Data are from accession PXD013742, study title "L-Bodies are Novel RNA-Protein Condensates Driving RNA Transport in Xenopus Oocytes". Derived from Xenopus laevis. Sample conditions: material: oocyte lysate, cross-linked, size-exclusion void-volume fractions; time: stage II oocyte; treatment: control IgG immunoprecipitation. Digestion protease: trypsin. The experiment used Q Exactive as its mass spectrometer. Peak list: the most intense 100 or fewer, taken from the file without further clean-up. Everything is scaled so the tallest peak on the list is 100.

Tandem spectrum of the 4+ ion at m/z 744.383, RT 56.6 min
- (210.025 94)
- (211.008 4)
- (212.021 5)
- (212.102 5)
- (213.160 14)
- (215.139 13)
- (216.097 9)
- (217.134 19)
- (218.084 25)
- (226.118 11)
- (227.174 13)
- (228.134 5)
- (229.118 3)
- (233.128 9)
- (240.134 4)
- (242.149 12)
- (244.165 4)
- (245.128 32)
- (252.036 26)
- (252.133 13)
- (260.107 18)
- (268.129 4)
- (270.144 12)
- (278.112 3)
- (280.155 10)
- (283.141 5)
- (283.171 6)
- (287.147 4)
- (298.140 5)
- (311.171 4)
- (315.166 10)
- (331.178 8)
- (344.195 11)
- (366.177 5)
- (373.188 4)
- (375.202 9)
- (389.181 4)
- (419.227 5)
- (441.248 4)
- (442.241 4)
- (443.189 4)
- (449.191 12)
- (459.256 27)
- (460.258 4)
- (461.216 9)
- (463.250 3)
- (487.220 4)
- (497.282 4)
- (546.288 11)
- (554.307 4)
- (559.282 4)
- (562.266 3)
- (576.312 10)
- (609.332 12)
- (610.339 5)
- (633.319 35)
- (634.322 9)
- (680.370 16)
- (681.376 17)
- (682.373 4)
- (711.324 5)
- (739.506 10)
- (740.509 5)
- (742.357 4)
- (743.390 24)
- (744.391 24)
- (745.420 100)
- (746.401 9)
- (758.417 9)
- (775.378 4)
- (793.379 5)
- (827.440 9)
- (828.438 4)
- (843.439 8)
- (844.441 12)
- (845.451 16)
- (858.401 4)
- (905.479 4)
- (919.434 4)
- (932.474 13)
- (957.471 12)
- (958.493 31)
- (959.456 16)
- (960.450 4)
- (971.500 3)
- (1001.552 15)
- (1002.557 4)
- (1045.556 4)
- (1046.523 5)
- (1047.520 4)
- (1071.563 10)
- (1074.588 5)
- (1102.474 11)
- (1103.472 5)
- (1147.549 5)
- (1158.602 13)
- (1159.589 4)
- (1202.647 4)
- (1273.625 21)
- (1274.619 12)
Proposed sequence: KIGYNPATIPFVPVSGWTGENISSPSQK
How sure: very likely
Explained intensity: 18% | Backbone bonds with an ion: 9 of 27 | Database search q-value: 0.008
Peak identities:
459.256 y4
546.288 y5
633.319 y6
746.401 y7
1046.523 y10
1147.549 y11
576.312 b5
845.451 b8
1202.647 b11
344.195 y3-18
441.248 y4-18
559.282 b5-17
827.440 b8-18
905.479 b17-18(2+)
744.391 precursor(4+)
460.258 y4+i
634.322 y6+i
828.438 b8-18+i
1047.520 y10+i